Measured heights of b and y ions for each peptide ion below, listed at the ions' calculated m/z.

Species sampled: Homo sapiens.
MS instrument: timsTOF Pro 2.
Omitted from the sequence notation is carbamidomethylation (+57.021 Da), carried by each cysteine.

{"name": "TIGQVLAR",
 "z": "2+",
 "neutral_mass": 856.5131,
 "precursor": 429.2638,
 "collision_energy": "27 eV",
 "peakList": [[215.139,4,"b2"],[246.156,5,"y2"],[359.240,9,"y3"],[400.219,2,"b4"],[458.309,10,"y4"],[499.287,4,"b5"],[586.367,6,"y5"],[612.372,10,"b6"],[643.389,100,"y6"],[756.473,8,"y7"]]}

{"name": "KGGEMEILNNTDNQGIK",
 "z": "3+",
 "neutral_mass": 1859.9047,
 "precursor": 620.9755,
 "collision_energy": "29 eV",
 "peakList": [[372.188,27,"b4"],[445.277,14,"y4"],[502.244,36,"y9²⁺"],[543.766,43,"b10²⁺"],[558.786,30,"y10²⁺"],[632.271,44,"b6"],[674.347,62,"y6"],[745.355,49,"b7"],[745.369,17,"y13²⁺"],[775.394,28,"y7"],[858.439,100,"b8"],[889.437,81,"y8"],[972.482,56,"b9"],[1003.480,44,"y9"],[1116.564,27,"y10"],[1229.648,32,"y11"]]}

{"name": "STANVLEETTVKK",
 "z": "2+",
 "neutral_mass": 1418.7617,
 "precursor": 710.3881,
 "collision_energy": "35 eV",
 "peakList": [[374.167,31,"b4"],[473.235,26,"b5"],[475.324,11,"y4"],[576.372,23,"y5"],[586.320,36,"b6"],[705.414,19,"y6"],[715.362,29,"b7"],[834.457,100,"y7"],[947.541,47,"y8"],[1046.609,5,"y9"],[1160.652,22,"y10"],[1231.689,12,"y11"]]}

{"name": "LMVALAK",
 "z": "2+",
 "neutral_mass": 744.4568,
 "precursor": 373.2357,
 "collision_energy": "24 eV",
 "peakList": [[218.150,8,"y2"],[245.132,14,"b2"],[331.234,18,"y3"],[402.271,32,"y4"],[415.237,12,"b4"],[501.340,100,"y5"],[632.380,40,"y6"]]}

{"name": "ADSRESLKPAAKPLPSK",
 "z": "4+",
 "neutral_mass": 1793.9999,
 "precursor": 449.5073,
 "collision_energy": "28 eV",
 "peakList": [[234.145,26,"y2"],[331.198,100,"y3"],[335.218,39,"y6²⁺"],[406.255,20,"y8²⁺"],[430.204,13,"b4"],[444.233,7,"b8²⁺"],[444.282,36,"y4"],[454.782,49,"y9²⁺"],[492.759,29,"b9²⁺"],[528.278,27,"b10²⁺"],[541.334,24,"y5"],[559.247,21,"b5"],[563.796,34,"b11²⁺"],[618.887,19,"y12²⁺"],[627.844,35,"b12²⁺"],[646.279,28,"b6"],[669.429,12,"y6"],[683.409,16,"y13²⁺"],[732.912,16,"b14²⁺"],[740.466,36,"y7"],[759.363,27,"b7"],[811.504,34,"y8"],[887.458,78,"b8"],[908.556,9,"y9"],[984.511,7,"b9"],[1055.548,20,"b10"],[1126.585,17,"b11"]]}

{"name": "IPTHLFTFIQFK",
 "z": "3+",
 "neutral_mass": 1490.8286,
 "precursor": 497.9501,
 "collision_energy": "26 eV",
 "peakList": [[294.181,24,"y2"],[341.700,29,"y5²⁺"],[422.240,29,"y3"],[449.251,44,"b4"],[465.758,26,"y7²⁺"],[535.324,11,"y4"],[562.335,10,"b5"],[590.829,33,"y9²⁺"],[641.353,100,"y10²⁺"],[682.392,26,"y5"],[689.880,43,"y11²⁺"],[709.403,30,"b6"],[783.440,45,"y6"],[930.508,6,"y7"],[957.519,30,"b8"],[1043.592,21,"y8"],[1180.651,17,"y9"]]}

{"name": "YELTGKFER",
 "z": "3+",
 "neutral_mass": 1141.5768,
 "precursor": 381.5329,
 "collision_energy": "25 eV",
 "peakList": [[226.119,2,"y3²⁺"],[290.166,17,"y4²⁺"],[293.113,11,"b2"],[304.162,8,"y2"],[318.677,10,"y5²⁺"],[369.201,21,"y6²⁺"],[420.219,18,"b7²⁺"],[425.743,18,"y7²⁺"],[451.230,31,"y3"],[490.264,26,"y8²⁺"],[507.245,9,"b4"],[579.325,25,"y4"],[636.346,73,"y5"],[737.394,100,"y6"],[850.478,6,"y7"]]}

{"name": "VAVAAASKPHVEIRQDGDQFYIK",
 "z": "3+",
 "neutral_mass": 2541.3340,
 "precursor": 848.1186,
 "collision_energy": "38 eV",
 "peakList": [[270.181,35,"b3"],[341.218,16,"b4"],[412.255,24,"b5"],[483.293,17,"b6"],[570.325,58,"b7"],[570.329,42,"y4"],[691.857,69,"y11²⁺"],[698.387,29,"y5"],[698.420,27,"b8"],[715.417,40,"b14²⁺"],[756.378,7,"y12²⁺"],[795.472,7,"b9"],[805.912,31,"y13²⁺"],[870.436,22,"y7"],[874.442,25,"y14²⁺"],[922.968,100,"y15²⁺"],[922.984,42,"b18²⁺"],[932.531,27,"b10"],[987.014,43,"b19²⁺"],[987.016,46,"y16²⁺"],[1030.532,29,"y17²⁺"],[1060.548,23,"b20²⁺"],[1066.050,41,"y18²⁺"],[1101.569,58,"y19²⁺"],[1113.521,18,"y9"],[1137.087,23,"y20²⁺"],[1142.079,26,"b21²⁺"],[1160.642,14,"b12"],[1186.621,41,"y21²⁺"],[1198.621,35,"b22²⁺"]]}